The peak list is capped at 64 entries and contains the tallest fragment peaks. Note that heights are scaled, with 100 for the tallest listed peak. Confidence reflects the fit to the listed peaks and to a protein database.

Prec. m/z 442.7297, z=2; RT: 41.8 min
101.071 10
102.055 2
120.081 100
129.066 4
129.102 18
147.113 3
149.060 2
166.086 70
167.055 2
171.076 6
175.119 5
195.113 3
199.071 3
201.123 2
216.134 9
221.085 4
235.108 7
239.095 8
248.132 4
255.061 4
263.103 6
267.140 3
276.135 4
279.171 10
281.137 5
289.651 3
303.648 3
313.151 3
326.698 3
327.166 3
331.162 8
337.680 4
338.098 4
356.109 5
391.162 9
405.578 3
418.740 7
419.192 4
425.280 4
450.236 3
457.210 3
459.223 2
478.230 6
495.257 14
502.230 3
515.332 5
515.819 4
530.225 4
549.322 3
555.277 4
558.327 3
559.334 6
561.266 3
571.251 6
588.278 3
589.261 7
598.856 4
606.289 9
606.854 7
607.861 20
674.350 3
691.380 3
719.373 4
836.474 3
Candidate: SKDFQLF 0.95
Formula: C42H61N9O12
Theoretical neutral mass: 883.4440 Da
Mass error: +1.0 ppm
Explained intensity: 56%
Backbone bonds with an ion: 5 of 6
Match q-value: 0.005
Measured neutral mass: 883.445 Da
Cleavage: one end was not made by the enzyme
Order not fixed by the main ion series: S1-K2
Peak labels: immonium F = 120.081, y1 = 166.086, immonium Q = 101.071, y2 = 279.171, b2 = 216.134, b5 = 606.289, int(DFQ) = 391.162, b3 = 331.162, int(DF-CO) = 235.108, b5-NH3 = 589.261, int(DF) = 263.103, b4 = 478.230, b6 = 719.373, int(FQ) = 276.135, b3-H2O = 313.151, a6 = 691.380, a4 = 450.236, b5(2+) = 303.648, b5-H2O = 588.278

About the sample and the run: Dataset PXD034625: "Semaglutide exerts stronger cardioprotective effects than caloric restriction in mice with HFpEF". This sample is of Mus musculus origin. Sample conditions: material: blood plasma. Digestion: trypsin. Fragmentation technique: HCD.